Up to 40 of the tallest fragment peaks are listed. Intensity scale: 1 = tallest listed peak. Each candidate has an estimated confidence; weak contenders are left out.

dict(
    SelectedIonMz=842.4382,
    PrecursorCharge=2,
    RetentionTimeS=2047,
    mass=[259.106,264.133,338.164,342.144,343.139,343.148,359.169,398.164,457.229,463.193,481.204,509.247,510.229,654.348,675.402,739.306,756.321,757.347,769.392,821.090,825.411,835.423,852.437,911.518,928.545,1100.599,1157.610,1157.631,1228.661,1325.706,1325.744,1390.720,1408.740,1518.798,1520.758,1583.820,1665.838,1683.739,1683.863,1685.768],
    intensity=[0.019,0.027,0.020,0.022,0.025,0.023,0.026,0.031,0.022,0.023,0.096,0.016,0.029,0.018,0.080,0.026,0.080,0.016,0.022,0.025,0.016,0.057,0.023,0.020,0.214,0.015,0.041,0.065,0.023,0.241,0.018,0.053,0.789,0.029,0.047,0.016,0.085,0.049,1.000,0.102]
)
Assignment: FQT[Dehydrated]PAGGDPGVTLTNVK, probability 40%
Fragment annotation:
259.106	b(2)-NH3
342.144	b(3)-NH3
359.169	b(3)
398.164	PAGGD internal
509.247	b(5)-H2O
510.229	b(5)-NH3
654.348	y(14)-H2O^2+
675.402	y(6)
739.306	b(8)-NH3
756.321	b(8)
911.518	y(9)-NH3
928.545	y(9)
1100.599	y(11)
1157.610	y(12)
1228.661	y(13)
1325.706	y(14)
1390.720	y(15)-H2O
1408.740	y(15)
1518.798	y(16)-H2O
1520.758	b(16)-NH3
1683.863	p

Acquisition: The analysed material came from Caulobacter vibrioides NA1000. Sample conditions: strain: NA1000; material: whole cells. Proteolysis was carried out with trypsin. The mass spectrometer used for acquisition was timsTOF Pro.